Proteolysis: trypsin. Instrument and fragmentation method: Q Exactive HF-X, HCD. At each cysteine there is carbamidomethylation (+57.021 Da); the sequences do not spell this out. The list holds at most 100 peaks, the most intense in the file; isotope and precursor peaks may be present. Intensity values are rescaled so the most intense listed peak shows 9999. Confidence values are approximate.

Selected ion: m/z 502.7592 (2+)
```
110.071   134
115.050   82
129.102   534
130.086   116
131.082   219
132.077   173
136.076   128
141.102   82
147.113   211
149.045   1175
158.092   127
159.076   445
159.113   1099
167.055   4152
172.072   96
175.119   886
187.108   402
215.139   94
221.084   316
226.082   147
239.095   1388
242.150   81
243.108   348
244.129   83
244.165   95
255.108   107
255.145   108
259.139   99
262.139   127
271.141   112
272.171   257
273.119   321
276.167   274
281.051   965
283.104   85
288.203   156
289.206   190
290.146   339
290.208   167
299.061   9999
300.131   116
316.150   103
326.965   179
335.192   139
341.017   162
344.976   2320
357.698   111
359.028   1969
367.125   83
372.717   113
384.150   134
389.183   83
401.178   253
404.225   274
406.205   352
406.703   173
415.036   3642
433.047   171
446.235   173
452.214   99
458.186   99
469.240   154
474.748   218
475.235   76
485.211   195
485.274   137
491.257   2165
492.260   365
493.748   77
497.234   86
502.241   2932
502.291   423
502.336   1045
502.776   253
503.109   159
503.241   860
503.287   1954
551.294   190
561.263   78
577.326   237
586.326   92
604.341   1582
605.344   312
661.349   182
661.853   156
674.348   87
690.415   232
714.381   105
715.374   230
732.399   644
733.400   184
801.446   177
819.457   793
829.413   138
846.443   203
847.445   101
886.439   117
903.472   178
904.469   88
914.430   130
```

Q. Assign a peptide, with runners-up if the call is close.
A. {"TGNQLSQTR": "99%"}

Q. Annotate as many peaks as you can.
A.
491.257 y(4)
604.341 y(5)
175.119 y(1)
732.399 y(6)
159.076 b(2)
492.260 y(4)+i
273.119 b(3)
605.344 y(5)+i
404.225 y(3)
276.167 y(2)
401.178 b(4)
715.374 y(6)-NH3
131.082 a(2)
846.443 y(7)
733.400 y(6)+i
903.472 y(8)
829.413 y(7)-NH3
384.150 b(4)-NH3
158.092 y(1)-NH3
886.439 y(8)-NH3
357.698 y(6)-H2O^2
255.108 b(3)-H2O
847.445 y(7)+i
259.139 y(2)-NH3
586.326 y(5)-H2O
904.469 y(8)+i
497.234 b(5)-NH3